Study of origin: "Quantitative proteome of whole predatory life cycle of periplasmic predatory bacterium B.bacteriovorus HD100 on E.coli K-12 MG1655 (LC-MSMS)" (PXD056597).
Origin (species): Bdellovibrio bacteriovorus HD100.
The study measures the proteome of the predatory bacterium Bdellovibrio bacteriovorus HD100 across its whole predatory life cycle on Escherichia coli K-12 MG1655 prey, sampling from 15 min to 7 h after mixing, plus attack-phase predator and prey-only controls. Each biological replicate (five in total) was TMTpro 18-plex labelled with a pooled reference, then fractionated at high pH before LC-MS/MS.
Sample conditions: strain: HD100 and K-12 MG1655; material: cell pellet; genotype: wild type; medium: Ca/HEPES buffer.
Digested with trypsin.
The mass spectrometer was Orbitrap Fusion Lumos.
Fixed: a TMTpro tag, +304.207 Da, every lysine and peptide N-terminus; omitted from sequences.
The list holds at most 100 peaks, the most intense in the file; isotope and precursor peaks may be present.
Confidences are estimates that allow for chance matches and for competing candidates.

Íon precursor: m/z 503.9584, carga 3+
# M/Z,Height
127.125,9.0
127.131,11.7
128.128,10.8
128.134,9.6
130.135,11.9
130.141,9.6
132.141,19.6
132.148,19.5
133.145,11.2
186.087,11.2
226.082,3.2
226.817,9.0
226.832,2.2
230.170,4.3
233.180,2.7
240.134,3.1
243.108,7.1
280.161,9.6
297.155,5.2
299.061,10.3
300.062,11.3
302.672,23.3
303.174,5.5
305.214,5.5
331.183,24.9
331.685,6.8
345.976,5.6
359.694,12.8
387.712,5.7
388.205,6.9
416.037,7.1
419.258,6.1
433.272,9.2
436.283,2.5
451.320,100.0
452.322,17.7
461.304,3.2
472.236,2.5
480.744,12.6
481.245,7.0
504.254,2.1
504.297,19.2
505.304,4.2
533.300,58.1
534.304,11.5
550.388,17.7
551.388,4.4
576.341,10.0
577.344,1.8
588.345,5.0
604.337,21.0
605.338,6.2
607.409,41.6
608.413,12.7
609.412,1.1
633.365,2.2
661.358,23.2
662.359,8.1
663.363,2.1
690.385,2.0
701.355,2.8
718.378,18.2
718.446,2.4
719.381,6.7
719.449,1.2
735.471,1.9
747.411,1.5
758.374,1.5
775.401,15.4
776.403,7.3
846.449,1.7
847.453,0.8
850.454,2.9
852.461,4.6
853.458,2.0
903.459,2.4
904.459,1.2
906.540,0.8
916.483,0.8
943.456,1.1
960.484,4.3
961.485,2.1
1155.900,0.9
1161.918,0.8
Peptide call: GGNAGGGQGVK
Assignment confidence: 0.99
PTMs: only the fixed ones | Formula: C51[13C]14H110N16[15N]4O20 | Precursor mass error: -1.5 ppm | Cleavages seen: 9 of 10 | Taxon: Bdellovibrio bacteriovorus
Interpreted peaks:
- 451.320: y1+
- 533.300: b3+
- 607.409: y3+
- 661.358: b5+
- 604.337: b4+
- 132.141: reporter ion
- 132.148: reporter ion
- 718.378: b6+
- 550.388: y2+
- 452.322: y1+ isotope
- 775.401: b7+
- 608.413: y3+ isotope
- 130.135: reporter ion
- 127.131: reporter ion
- 534.304: b3+ isotope
- 133.145: reporter ion
- 186.087: internal-NA
- 128.128: reporter ion
- 576.341: a4+
- 128.134: reporter ion
- 130.141: reporter ion
- 127.125: reporter ion
- 662.359: b5+ isotope
- 776.403: b7+ isotope
- 243.108: internal-GNA
- 719.381: b6+ isotope
- 605.338: b4+ isotope
- 419.258: b2+
- 305.214: tag ion
- 551.388: y2+ isotope
- 960.484: b9+
- 701.355: b6-NH3+
- 903.459: b8+
- 718.446: y4-NH3+
- 633.365: a5+
- 663.363: b5+ 2nd isotope
- 961.485: b9+ isotope
- 690.385: a6+
- 735.471: y4+
- 577.344: a4+ isotope
- 758.374: b7-NH3+
- 747.411: a7+
- 719.449: y4-NH3+ isotope
- 904.459: b8+ isotope
- 943.456: b9-NH3+
- 609.412: y3+ 2nd isotope
- 906.540: y7+